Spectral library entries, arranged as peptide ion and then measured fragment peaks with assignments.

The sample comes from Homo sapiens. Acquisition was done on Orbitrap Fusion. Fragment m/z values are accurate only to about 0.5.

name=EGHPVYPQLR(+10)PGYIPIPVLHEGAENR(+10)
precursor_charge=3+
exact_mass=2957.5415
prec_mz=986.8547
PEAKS
#1 (168.07 : 4) [y1-NH3]
#2 (169.06 : 18) [b2-H2O]
#3 (175.13 : 6)
#4 (185.09 : 3) [y1]
#5 (186.08 : 12)
#6 (197.09 : 4)
#7 (199.13 : 5)
#8 (204.12 : 9)
#9 (268.18 : 7)
#10 (278.13 : 3)
#11 (299.13 : 5) [y2]
#12 (306.12 : 8) [b3-H2O]
#13 (324.12 : 24) [b3]
#14 (325.16 : 6)
#15 (357.19 : 4)
#16 (385.20 : 6)
#17 (484.29 : 4)
#18 (524.29 : 11)
#19 (556.22 : 5) [y5]
#20 (566.39 : 7)
#21 (639.29 : 3)
#22 (710.30 : 4)
#23 (743.59 : 3)
#24 (752.46 : 31) [b13^2+ or a7]
#25 (802.03 : 4)
#26 (857.27 : 10)
#27 (858.17 : 4)
#28 (879.44 : 3)
#29 (886.09 : 11)
#30 (918.60 : 4)
#31 (919.33 : 6)
#32 (935.52 : 4) [y8]
#33 (981.02 : 8) [precursor-H2O^3+]
#34 (1020.47 : 16)
#35 (1021.43 : 5)
#36 (1119.63 : 9)
#37 (1129.89 : 3)
#38 (1131.60 : 12) [y10]
#39 (1132.56 : 8) [y10 isotope]
#40 (1133.49 : 4)
#41 (1138.89 : 34) [y20^2+]
#42 (1139.73 : 12)
#43 (1220.38 : 20) [y21^2+]
#44 (1221.24 : 10)
#45 (1269.92 : 8) [y22^2+]
#46 (1270.78 : 4)
#47 (1305.57 : 11)
#48 (1306.61 : 4)
#49 (1309.87 : 9)
#50 (1310.66 : 4)
#51 (1318.47 : 100) [y23^2+]
#52 (1319.34 : 57)
#53 (1341.63 : 5)
#54 (1342.73 : 5)
#55 (1406.59 : 9) [y25-H2O^2+ or y25-NH3^2+]
#56 (1407.61 : 4)
#57 (1503.64 : 33)
#58 (1504.62 : 19)
#59 (1505.72 : 4)
#60 (1602.78 : 5)
#61 (1706.69 : 5)
#62 (1770.74 : 34)
#63 (1771.74 : 16)
#64 (1772.78 : 4)
END
Estimated probability: 99%

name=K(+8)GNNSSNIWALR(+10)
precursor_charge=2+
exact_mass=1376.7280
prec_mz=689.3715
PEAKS
#1 (120.24 : 33)
#2 (136.10 : 19)
#3 (137.13 : 55)
#4 (147.11 : 14)
#5 (157.07 : 11)
#6 (159.15 : 24) [imm. W]
#7 (173.13 : 15)
#8 (183.13 : 13)
#9 (185.14 : 74) [y1]
#10 (187.08 : 24)
#11 (201.10 : 25)
#12 (215.13 : 18)
#13 (258.10 : 12)
#14 (262.13 : 27)
#15 (267.16 : 30)
#16 (282.23 : 22)
#17 (283.13 : 24)
#18 (298.20 : 15) [y2]
#19 (301.21 : 15)
#20 (328.10 : 13)
#21 (351.22 : 16) [y3-H2O]
#22 (369.25 : 28) [y3]
#23 (370.24 : 14)
#24 (377.24 : 13)
#25 (381.32 : 14)
#26 (429.78 : 12)
#27 (435.25 : 36) [y7^2+]
#28 (486.56 : 16)
#29 (487.33 : 13)
#30 (544.35 : 14)
#31 (555.39 : 32) [y4]
#32 (556.43 : 12) [y4 isotope]
#33 (607.31 : 29)
#34 (631.74 : 14)
#35 (668.44 : 15) [y5]
#36 (672.24 : 19)
#37 (678.29 : 31)
#38 (680.60 : 41) [precursor-H2O^2+]
#39 (681.40 : 24)
#40 (761.39 : 19)
#41 (779.35 : 100)
#42 (780.31 : 34)
#43 (782.40 : 17) [y6]
#44 (869.43 : 38) [y7]
#45 (870.39 : 20) [y7 isotope]
#46 (878.40 : 35)
#47 (879.41 : 14)
#48 (920.42 : 24)
#49 (956.45 : 44) [y8]
#50 (957.48 : 25) [y8 isotope]
#51 (965.41 : 43)
#52 (966.44 : 17)
#53 (1062.50 : 14) [b10-H2O]
#54 (1070.52 : 24) [y9]
#55 (1071.51 : 18) [y9 isotope]
#56 (1079.46 : 58)
#57 (1080.44 : 35)
#58 (1083.44 : 25)
#59 (1184.55 : 18) [y10]
#60 (1185.55 : 15) [y10 isotope]
#61 (1224.51 : 12)
#62 (1241.59 : 69) [y11]
#63 (1242.58 : 52) [y11 isotope]
#64 (1243.55 : 17)
END
Estimated probability: 99%

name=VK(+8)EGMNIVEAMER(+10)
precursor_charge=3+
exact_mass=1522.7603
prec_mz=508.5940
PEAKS
#1 (136.04 : 45)
#2 (137.06 : 30)
#3 (147.10 : 11)
#4 (155.05 : 13)
#5 (167.05 : 27)
#6 (173.09 : 12)
#7 (175.12 : 11)
#8 (183.15 : 14) [b3^2+]
#9 (185.14 : 83) [y1]
#10 (199.08 : 10)
#11 (200.08 : 12)
#12 (201.15 : 30)
#13 (213.12 : 12)
#14 (223.10 : 19)
#15 (229.10 : 11)
#16 (233.13 : 11)
#17 (235.16 : 10)
#18 (251.09 : 22)
#19 (252.15 : 11)
#20 (259.83 : 16)
#21 (261.04 : 14)
#22 (273.81 : 28)
#23 (278.14 : 12)
#24 (287.34 : 10)
#25 (296.11 : 19) [y2-H2O]
#26 (300.09 : 10)
#27 (314.11 : 36) [y2]
#28 (330.25 : 12)
#29 (368.53 : 11)
#30 (377.26 : 11)
#31 (385.41 : 14)
#32 (409.16 : 11)
#33 (435.18 : 21)
#34 (436.19 : 10)
#35 (443.15 : 26)
#36 (445.20 : 15) [y3]
#37 (498.27 : 18) [y4-H2O]
#38 (499.36 : 16)
#39 (516.23 : 49) [y4]
#40 (517.12 : 16) [y4 isotope]
#41 (518.16 : 13)
#42 (528.32 : 10)
#43 (529.27 : 11)
#44 (546.24 : 20)
#45 (547.31 : 21)
#46 (548.43 : 11)
#47 (551.37 : 15)
#48 (552.21 : 15)
#49 (556.25 : 11)
#50 (627.28 : 19) [y5-H2O]
#51 (645.26 : 100) [y5]
#52 (646.23 : 37) [y5 isotope]
#53 (650.30 : 10)
#54 (660.41 : 15)
#55 (664.23 : 11)
#56 (667.34 : 34) [b6]
#57 (719.40 : 14)
#58 (744.35 : 46) [y6]
#59 (745.33 : 15) [y6 isotope]
#60 (750.27 : 17)
#61 (751.32 : 21)
#62 (752.34 : 13)
#63 (780.41 : 21) [b7]
#64 (864.39 : 15)
END
Estimated probability: 99%

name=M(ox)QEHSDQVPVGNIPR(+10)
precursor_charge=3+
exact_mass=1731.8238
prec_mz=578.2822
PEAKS
#1 (143.14 : 6)
#2 (155.08 : 6)
#3 (169.12 : 22)
#4 (173.10 : 5)
#5 (175.13 : 4)
#6 (185.08 : 10) [y1]
#7 (197.13 : 9)
#8 (244.16 : 4)
#9 (252.17 : 7)
#10 (264.11 : 13) [y2-H2O]
#11 (267.09 : 4)
#12 (272.14 : 5)
#13 (282.13 : 11) [y2]
#14 (283.14 : 5)
#15 (340.37 : 7)
#16 (349.34 : 6)
#17 (368.17 : 7)
#18 (372.70 : 10) [b6^2+]
#19 (381.06 : 14)
#20 (381.79 : 32) [y7^2+]
#21 (387.27 : 4)
#22 (395.36 : 5) [y3]
#23 (396.29 : 4)
#24 (405.25 : 8) [b3]
#25 (422.64 : 7)
#26 (423.55 : 4)
#27 (436.73 : 13) [b7^2+]
#28 (453.30 : 5)
#29 (469.07 : 5)
#30 (481.24 : 6)
#31 (509.31 : 4) [y4]
#32 (510.33 : 5)
#33 (513.38 : 5)
#34 (514.27 : 7)
#35 (521.41 : 7)
#36 (542.24 : 6) [b4]
#37 (565.42 : 5)
#38 (566.32 : 42) [y5]
#39 (567.27 : 15) [y5 isotope]
#40 (569.40 : 5)
#41 (597.25 : 5)
#42 (654.45 : 7)
#43 (665.40 : 26) [y6]
#44 (666.36 : 9) [y6 isotope]
#45 (680.23 : 5)
#46 (697.55 : 6)
#47 (698.34 : 6)
#48 (726.26 : 4)
#49 (727.29 : 4)
#50 (728.30 : 5)
#51 (744.28 : 20) [b6]
#52 (745.28 : 10) [b6 isotope]
#53 (761.34 : 15)
#54 (762.43 : 100) [y7]
#55 (763.41 : 36) [y7 isotope]
#56 (764.42 : 7)
#57 (808.26 : 8)
#58 (809.38 : 6)
#59 (844.33 : 5)
#60 (872.27 : 31) [b7]
#61 (873.25 : 16) [b7 isotope]
#62 (874.26 : 5)
#63 (971.36 : 8) [b8]
#64 (972.33 : 5) [b8 isotope]
END
Estimated probability: 99%